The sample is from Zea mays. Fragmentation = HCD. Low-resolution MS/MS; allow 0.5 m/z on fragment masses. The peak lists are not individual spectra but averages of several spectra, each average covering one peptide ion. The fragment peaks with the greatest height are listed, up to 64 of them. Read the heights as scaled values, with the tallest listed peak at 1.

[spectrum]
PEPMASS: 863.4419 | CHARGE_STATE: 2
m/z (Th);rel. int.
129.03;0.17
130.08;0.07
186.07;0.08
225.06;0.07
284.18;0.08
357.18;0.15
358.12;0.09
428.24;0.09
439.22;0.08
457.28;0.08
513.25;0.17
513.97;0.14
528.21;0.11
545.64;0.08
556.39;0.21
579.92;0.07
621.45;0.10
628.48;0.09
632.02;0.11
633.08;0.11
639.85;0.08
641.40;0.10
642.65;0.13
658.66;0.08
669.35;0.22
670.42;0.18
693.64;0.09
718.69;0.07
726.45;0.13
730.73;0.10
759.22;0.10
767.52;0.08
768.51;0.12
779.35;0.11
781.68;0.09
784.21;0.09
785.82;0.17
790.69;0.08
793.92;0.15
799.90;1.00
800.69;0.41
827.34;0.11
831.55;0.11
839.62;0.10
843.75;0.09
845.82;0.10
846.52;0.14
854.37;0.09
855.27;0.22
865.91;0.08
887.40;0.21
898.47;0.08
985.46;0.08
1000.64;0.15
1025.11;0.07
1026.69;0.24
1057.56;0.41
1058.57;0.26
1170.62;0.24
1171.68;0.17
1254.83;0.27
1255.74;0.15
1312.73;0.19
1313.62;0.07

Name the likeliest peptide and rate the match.
KAGAEVIGISGDDAASHK - very high

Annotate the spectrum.
y2 284.18, y5 513.25, y6 628.48, y9 887.40, y10 1000.64, y11 1057.56, y12 1170.62, b5 457.28, b6 556.39, b7 669.35, b8 726.45, b9 839.62, b5-H2O 439.22, a6 528.21, a7 641.40, parent-H2O²⁺ 854.37, y11 M+1 1058.57, y12 M+1 1171.68

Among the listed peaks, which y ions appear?
y2, y5, y6, y9, y10, y11 and y12.

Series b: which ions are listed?
b5, b6, b7, b8 and b9.